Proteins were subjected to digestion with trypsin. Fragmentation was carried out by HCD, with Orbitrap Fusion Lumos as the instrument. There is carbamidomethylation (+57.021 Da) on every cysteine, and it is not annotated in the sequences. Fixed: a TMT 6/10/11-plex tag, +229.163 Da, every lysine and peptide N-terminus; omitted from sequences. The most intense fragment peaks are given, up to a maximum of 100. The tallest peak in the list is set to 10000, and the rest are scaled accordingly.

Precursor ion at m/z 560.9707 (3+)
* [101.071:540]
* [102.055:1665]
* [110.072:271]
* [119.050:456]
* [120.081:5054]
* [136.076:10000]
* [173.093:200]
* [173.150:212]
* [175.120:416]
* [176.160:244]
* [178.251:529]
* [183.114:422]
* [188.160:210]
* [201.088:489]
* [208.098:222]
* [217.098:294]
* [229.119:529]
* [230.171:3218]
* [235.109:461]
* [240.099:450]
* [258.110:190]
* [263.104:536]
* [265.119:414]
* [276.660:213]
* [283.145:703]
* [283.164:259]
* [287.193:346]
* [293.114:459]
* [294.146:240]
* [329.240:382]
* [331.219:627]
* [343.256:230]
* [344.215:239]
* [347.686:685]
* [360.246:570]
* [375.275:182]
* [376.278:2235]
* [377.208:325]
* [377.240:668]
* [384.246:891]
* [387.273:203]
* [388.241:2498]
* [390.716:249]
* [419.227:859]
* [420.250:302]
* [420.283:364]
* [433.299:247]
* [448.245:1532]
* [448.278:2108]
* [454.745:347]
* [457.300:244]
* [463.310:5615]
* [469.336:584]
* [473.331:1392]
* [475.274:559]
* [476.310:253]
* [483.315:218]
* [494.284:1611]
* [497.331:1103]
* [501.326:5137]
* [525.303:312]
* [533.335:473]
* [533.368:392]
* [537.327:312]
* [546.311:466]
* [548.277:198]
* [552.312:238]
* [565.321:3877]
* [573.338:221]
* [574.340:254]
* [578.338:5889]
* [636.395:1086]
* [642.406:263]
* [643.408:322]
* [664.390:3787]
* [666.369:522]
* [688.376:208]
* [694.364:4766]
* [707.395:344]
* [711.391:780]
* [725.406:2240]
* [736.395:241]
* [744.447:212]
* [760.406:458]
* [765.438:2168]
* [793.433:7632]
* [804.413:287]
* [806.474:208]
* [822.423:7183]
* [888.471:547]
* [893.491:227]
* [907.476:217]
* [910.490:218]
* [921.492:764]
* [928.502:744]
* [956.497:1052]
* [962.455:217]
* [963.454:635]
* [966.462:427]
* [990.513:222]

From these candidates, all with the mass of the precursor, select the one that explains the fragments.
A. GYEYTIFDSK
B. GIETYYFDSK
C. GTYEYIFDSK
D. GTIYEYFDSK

D, that is, GTIYEYFDSK. The matched b and y ions number 6 for A, 8 for B, 7 for C and 11 for D.

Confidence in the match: firm, 99%
Peaks accounted for: [(102.055, "Imm-E"), (120.081, "Imm-F"), (136.076, "Imm-Y"), (230.171, "whole tag"), (235.109, "internal FD-CO"), (263.104, "internal FD"), (265.119, "internal YE-CO"), (287.193, "b1"), (293.114, "internal YE"), (360.246, "a2"), (376.278, "y1"), (388.241, "b2"), (463.310, "y2"), (473.331, "a3"), (483.315, "b3-H2O"), (501.326, "b3"), (578.338, "y3"), (636.395, "a4"), (664.390, "b4"), (707.395, "y4-H2O"), (725.406, "y4"), (765.438, "a5"), (793.433, "b5"), (888.471, "y5"), (928.502, "a6"), (956.497, "b6")]